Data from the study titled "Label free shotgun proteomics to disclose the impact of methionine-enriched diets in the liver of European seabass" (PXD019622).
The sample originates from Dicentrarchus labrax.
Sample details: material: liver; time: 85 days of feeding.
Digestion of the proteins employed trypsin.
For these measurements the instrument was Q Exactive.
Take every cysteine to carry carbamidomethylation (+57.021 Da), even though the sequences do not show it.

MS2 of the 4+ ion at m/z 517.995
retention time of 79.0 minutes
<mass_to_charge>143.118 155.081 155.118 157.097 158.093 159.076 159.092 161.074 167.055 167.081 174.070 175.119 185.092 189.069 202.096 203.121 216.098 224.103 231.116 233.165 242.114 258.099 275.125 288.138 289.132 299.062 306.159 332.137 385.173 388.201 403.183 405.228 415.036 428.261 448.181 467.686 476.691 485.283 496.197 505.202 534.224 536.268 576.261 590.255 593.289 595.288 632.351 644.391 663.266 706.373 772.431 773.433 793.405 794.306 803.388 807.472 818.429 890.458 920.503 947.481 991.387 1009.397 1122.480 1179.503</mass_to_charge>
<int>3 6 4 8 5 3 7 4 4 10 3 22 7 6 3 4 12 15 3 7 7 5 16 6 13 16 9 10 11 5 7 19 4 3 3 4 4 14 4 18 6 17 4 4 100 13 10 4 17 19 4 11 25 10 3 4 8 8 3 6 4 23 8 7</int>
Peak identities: 155.08 is internal GP; 157.10 is internal PS-CO; 158.09 is y1-NH3; 159.08 is internal TG; 161.07 is internal GM-CO; 167.08 is internal PS-H2O; 175.12 is y1; 185.09 is internal PS; 189.07 is internal GM; 202.10 is b3^2; 203.12 is internal MV-CO; 224.10 is internal GPS-H2O; 231.12 is internal MV; 242.11 is internal GPS; 275.13 is b2; 288.14 is internal GMV; 289.13 is y2-NH3; 306.16 is y2; 332.14 is b5^2; 385.17 is b3-H2O; 388.20 is y3-NH3; 403.18 is b3; 405.23 is y3; 448.18 is b7^2; 467.69 is b8-H2O^2; 476.69 is b8^2; 496.20 is b9-H2O^2; 505.20 is b9^2; 534.22 is b4; 536.27 is y4; 576.26 is y5-NH3; 590.26 is b11^2; 593.29 is y5; 663.27 is b5; 706.37 is y6; 793.41 is y7; 794.31 is b6; 890.46 is y8; 947.48 is y9; 991.39 is b9-H2O; 1009.40 is b9; 1122.48 is b10; 1179.50 is b11
Plausible peptides:
1) HHQMEMTGGLGPSIGMVMR (99%)
Modifications: none
Formula: C85H141N27O25S4
Calculated mass: 2067.9475 Da
Share of listed intensity explained: 78%
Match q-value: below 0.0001
Likely also present: TNWFGPVGR [z=2] - 216.10 is b2; 428.26 is y4; 485.28 is y5; 632.35 is y6; 818.43 is y7